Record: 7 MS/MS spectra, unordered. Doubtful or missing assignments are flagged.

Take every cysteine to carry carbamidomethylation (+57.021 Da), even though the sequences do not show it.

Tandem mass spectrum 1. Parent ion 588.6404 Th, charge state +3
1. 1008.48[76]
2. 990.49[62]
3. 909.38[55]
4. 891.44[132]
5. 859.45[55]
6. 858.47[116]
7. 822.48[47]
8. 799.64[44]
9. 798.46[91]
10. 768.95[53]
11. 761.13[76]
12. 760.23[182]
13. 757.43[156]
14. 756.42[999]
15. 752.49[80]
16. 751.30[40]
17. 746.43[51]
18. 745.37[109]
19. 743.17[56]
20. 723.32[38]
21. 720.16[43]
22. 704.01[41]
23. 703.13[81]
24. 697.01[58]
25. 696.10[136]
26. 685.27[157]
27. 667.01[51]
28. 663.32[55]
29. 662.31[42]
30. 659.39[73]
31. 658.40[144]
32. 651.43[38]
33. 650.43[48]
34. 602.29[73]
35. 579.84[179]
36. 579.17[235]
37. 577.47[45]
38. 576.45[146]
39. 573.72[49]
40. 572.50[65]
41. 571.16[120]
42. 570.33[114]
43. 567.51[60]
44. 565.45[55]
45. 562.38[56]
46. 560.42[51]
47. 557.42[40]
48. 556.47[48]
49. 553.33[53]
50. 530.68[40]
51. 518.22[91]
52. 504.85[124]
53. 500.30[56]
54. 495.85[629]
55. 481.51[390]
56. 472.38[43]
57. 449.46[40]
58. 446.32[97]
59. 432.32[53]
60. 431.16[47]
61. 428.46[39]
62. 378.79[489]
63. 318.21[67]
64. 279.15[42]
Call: INQFVGYSVPNIEQR
Match probability: 99%
Chemical formula: C79H122N22O24
Assigned peaks:
432.32,y3+
756.42,y6+
378.79,y6++
428.46,y7++
768.95,y13++
602.29,b5+
822.48,b7+
909.38,b8+
1008.48,b9+
504.85,b9++
696.10,y12-H2O++
891.44,b8-H2O+
446.32,b8-H2O++
495.85,b9-H2O++
757.43,y6+ 13C

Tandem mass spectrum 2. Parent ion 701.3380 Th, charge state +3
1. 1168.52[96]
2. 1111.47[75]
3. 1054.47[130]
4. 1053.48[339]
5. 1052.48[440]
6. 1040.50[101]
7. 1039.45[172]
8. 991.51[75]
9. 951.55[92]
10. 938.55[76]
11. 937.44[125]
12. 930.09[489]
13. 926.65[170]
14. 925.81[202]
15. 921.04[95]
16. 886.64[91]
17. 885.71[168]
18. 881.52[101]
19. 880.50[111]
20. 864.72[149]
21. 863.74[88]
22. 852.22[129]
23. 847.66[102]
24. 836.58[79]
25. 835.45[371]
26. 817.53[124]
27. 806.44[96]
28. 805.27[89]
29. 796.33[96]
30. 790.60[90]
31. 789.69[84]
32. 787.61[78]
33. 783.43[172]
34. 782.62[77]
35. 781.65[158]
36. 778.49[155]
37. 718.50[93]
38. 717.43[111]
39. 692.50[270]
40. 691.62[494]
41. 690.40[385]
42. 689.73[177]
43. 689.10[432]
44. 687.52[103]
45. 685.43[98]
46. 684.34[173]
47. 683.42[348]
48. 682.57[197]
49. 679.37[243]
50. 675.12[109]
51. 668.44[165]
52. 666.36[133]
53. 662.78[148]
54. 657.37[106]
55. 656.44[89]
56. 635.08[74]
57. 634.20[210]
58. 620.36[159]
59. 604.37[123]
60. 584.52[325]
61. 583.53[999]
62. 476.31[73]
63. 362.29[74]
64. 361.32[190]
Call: CGAFFAESIQGVGGTTQFPK
Match probability: 90%
Chemical formula: C94H140N24O29S
Assigned peaks:
620.36,y5+
361.32,y6++
778.49,y7+
835.45,y8+
991.51,y10+
583.53,b5+
783.43,b7+
1111.47,b10+
1168.52,b11+
662.78,b13++
691.62,b14++
930.09,b18++
817.53,y8-H2O+
682.57,b14-H2O++
847.66,b17-H2O++
584.52,b5+ 13C
836.58,y8+ 13C

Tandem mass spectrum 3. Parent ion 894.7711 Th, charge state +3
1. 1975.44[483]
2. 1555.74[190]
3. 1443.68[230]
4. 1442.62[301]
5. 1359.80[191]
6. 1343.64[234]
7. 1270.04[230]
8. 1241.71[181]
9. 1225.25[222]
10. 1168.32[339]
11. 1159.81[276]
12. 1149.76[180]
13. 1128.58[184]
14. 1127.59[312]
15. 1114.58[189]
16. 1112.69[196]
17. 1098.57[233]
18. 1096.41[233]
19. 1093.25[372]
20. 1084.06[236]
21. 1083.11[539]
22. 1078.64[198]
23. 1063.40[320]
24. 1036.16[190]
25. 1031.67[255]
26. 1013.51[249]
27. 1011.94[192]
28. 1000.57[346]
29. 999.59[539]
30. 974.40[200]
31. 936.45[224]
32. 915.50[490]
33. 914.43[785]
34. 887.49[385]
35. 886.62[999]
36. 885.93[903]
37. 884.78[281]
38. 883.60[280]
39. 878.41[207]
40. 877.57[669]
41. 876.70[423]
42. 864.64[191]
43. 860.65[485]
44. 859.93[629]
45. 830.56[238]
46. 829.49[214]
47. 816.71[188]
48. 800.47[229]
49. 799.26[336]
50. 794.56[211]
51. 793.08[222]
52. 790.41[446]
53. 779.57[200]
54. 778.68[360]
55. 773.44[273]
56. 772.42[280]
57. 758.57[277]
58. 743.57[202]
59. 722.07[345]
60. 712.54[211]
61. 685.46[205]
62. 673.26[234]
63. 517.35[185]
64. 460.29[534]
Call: AIYPNTLYDYEVLNVDGGPQPESK
Match probability: 99%
Chemical formula: C121H180N28O41
Assigned peaks:
460.29,y4+
685.46,y6+
799.26,y8+
914.43,y9+
1013.51,y10+
1127.59,y11+
816.71,y15++
1011.94,y18++
1168.32,y21++
936.45,b8+
1343.64,b11+
1442.62,b12+
722.07,b12++
1555.74,b13+
778.68,b13++
884.78,b15++
999.59,b18++
1225.25,b22++
915.50,y9+ 13C
1128.58,y11+ 13C
1443.68,b12+ 13C

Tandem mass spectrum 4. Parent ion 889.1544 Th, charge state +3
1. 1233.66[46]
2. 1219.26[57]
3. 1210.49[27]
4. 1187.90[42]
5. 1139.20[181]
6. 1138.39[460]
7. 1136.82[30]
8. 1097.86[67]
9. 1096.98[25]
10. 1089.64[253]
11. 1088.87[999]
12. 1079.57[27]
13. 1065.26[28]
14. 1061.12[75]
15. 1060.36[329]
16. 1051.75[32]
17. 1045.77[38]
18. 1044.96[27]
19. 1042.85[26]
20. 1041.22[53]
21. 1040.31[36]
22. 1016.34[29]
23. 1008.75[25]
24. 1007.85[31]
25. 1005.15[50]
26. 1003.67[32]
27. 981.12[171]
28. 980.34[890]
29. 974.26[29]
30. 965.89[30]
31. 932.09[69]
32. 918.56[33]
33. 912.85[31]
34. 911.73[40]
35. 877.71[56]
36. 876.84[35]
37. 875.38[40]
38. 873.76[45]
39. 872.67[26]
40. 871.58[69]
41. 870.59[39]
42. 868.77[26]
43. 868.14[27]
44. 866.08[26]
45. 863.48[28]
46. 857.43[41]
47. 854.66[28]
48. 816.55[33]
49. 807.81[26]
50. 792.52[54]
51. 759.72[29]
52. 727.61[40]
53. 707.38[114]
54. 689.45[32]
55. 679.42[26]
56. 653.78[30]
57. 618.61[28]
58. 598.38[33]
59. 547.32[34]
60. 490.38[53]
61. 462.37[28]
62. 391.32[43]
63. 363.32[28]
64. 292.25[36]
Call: GYAVVGCPPDIMGIGPAVAIPELLKK
Match probability: 90%
Chemical formula: C122H201N29O33S2
Assigned peaks:
727.61,y6+
911.73,y8+
980.34,y19++
1060.36,y20++
1088.87,y21++
1138.39,y22++
292.25,b3+
391.32,b4+
490.38,b5+
547.32,b6+
707.38,b7+
689.45,b7-H2O+

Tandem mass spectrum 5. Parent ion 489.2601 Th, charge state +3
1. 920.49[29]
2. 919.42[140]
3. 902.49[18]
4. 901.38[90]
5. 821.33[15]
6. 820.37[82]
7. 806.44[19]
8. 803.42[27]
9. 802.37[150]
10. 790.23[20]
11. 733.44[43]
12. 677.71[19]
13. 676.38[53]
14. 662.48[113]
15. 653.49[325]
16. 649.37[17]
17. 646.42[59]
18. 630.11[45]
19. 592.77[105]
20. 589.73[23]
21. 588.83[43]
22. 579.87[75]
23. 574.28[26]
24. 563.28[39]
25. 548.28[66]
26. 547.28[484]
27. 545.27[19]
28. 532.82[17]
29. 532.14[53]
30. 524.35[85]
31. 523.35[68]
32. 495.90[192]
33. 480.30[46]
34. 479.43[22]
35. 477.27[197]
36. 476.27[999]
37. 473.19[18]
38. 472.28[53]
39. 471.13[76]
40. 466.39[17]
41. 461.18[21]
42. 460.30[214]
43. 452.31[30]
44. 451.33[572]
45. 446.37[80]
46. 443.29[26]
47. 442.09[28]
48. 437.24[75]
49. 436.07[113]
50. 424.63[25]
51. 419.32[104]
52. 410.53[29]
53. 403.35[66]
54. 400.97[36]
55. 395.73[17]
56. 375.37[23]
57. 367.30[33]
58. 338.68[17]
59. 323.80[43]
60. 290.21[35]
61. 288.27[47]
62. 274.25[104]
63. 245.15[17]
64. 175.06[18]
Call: AAFLCLGSVAGMLR
Match probability: 99%
Chemical formula: C64H108N18O17S2
Assigned peaks:
288.27,y2+
419.32,y3+
476.27,y4+
547.28,y5+
274.25,y5++
646.42,y6+
323.80,y6++
588.83,y11++
662.48,y12++
290.21,b3+
403.35,b4+
563.28,b5+
676.38,b6+
820.37,b8+
919.42,b9+
460.30,b9++
495.90,b10++
524.35,b11++
653.49,y12-H2O++
802.37,b8-H2O+
901.38,b9-H2O+
451.33,b9-H2O++
477.27,y4+ 13C
548.28,y5+ 13C
803.42,b8-H2O+ 13C
821.33,b8+ 13C
902.49,b9-H2O+ 13C
920.49,b9+ 13C

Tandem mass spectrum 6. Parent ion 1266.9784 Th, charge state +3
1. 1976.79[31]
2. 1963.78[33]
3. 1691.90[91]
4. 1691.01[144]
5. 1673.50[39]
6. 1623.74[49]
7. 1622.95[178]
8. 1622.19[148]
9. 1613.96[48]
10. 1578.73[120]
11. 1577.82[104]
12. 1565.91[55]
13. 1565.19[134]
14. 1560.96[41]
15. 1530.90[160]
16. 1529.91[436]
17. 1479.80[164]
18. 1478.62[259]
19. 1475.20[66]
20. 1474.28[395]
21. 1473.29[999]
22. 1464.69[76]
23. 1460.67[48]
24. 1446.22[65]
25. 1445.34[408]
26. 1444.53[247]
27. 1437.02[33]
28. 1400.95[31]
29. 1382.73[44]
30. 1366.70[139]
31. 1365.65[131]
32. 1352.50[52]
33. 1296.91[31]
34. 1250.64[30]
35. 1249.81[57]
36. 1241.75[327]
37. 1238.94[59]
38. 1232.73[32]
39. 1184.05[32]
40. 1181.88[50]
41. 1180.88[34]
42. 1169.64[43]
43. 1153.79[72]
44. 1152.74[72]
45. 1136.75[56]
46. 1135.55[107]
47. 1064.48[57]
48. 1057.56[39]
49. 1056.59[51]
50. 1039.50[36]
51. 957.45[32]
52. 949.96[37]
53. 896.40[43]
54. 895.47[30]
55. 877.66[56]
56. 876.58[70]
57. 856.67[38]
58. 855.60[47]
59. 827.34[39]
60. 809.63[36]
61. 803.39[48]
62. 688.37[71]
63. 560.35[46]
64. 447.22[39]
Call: LASDAVNALGPSLDDNEQAQELEDILSNPHIGALLR
Match probability: 60%
Assigned peaks:
876.58,y8+
1180.88,y21++
1444.53,y26++
1565.19,y29++
1622.19,y30++
855.60,b9+
1400.95,y13-H2O+
1691.01,b33-H2O++

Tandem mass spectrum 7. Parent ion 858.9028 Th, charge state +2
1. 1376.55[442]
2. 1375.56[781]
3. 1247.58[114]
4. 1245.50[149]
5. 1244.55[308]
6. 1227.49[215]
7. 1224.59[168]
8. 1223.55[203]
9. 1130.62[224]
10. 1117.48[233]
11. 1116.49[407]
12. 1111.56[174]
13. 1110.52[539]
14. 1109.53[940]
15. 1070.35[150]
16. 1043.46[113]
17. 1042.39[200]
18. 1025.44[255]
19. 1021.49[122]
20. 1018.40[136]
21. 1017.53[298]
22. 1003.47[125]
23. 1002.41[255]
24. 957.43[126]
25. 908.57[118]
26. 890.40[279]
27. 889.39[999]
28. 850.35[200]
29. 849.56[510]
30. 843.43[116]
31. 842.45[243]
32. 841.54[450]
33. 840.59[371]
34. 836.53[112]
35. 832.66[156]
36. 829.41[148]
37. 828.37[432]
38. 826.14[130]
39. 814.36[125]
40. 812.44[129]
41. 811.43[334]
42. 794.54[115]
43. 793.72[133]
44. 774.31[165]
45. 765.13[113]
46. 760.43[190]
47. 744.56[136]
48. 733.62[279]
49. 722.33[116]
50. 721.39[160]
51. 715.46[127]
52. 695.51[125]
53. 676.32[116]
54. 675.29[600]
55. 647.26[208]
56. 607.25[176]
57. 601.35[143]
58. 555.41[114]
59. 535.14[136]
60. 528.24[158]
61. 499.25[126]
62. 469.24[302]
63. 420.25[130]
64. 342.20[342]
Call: NNIMQNIDVFDSIHG
Match probability: 99%
Chemical formula: C73H113N21O25S; Protein's organism: Magallana gigas
Assigned peaks:
528.24,y5+
675.29,y6+
774.31,y7+
889.39,y8+
1002.41,y9+
1116.49,y10+
1244.55,y11+
1375.56,y12+
342.20,b3+
601.35,b5+
828.37,b7+
1042.39,b9+
1227.49,y11-NH3+
1025.44,b9-NH3+
849.56,parent-H2O++
676.32,y6+ 13C
829.41,b7+ 13C
890.40,y8+ 13C
1003.47,y9+ 13C
1043.46,b9+ 13C
1117.48,y10+ 13C
1245.50,y11+ 13C
1376.55,y12+ 13C

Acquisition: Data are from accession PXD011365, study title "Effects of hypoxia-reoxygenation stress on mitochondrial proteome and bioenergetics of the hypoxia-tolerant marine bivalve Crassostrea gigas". Organism of origin: Magallana gigas. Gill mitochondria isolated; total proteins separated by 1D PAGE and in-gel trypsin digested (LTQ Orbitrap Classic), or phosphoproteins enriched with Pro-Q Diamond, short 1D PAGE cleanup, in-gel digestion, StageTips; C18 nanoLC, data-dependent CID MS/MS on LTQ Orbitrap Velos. The digest was prepared with trypsin. Fragment masses are of low resolution, good to about 0.5 m/z.